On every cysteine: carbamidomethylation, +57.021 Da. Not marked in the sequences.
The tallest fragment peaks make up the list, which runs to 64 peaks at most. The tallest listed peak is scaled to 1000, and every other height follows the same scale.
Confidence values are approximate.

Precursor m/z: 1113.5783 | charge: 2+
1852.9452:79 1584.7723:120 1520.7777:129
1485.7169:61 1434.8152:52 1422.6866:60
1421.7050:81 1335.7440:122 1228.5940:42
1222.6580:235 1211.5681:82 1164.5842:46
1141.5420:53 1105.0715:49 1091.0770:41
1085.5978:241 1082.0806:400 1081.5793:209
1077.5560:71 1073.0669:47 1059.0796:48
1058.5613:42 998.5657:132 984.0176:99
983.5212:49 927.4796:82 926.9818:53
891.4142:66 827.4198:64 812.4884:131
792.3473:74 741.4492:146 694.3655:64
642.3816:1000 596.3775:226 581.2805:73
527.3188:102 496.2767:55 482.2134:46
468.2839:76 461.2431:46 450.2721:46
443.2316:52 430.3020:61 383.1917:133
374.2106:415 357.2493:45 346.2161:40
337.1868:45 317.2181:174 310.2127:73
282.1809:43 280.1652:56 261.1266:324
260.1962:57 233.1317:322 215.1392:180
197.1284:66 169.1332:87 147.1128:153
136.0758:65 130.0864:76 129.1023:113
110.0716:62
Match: M[Oxidation]LISSEDVLHSWAVPS[Formyl]LGLK [90%]
Modifications: oxidation on M1 and formylation on S16; Chemical formula: C100H160N24O31S; Error: +0.8 ppm; Matched intensity: 82%; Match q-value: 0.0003; Observed mass: 2225.142 Da; Stretches of unproven order: M1-L2, S5-D7, P15-S16
What each peak is: 110.07 = immonium H; 129.10 = y1-H2O; 130.09 = y1-NH3; 147.11 = y1; 197.13 = b2-CH4SO; 233.13 = a2; 260.20 = y2; 261.13 = b2; 310.21 = b3-CH4SO; 317.22 = y3; 346.22 = a3; 374.21 = b3; 383.19 = AVPS[Formyl] internal; 430.30 = y4; 443.23 = b4-H2O; 461.24 = b4; 482.21 = HSWA internal; 496.28 = PS[Formyl]LGL internal; 527.32 = y5-H2O; 642.38 = y6; 741.45 = y7; 792.35 = b7; 812.49 = y8; 827.42 = b8-CH4SO; 891.41 = b8; 926.98 = y17++; 927.48 = y17++ iso1; 983.52 = y18++; 984.02 = y18++ iso1; 998.57 = y9; 1077.56 = b10-CH4SO; 1081.58 = parent-CH4SO++; 1082.08 = parent-CH4SO++ iso1; 1085.60 = y10; 1105.07 = parent-NH3++; 1164.58 = b11-CH4SO; 1222.66 = y11; 1228.59 = b11; 1335.74 = y12; 1421.71 = b13-CH4SO; 1434.82 = y13; 1485.72 = b13; 1520.78 = b14-CH4SO; 1584.77 = b14; 1852.95 = y17

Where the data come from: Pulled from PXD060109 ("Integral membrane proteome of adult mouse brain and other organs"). Origin (species): Mus musculus. Sample conditions: genotype: wild type; material: heart; extract: integral membrane fraction (carbonate-extracted); time: adult. Enzyme: trypsin.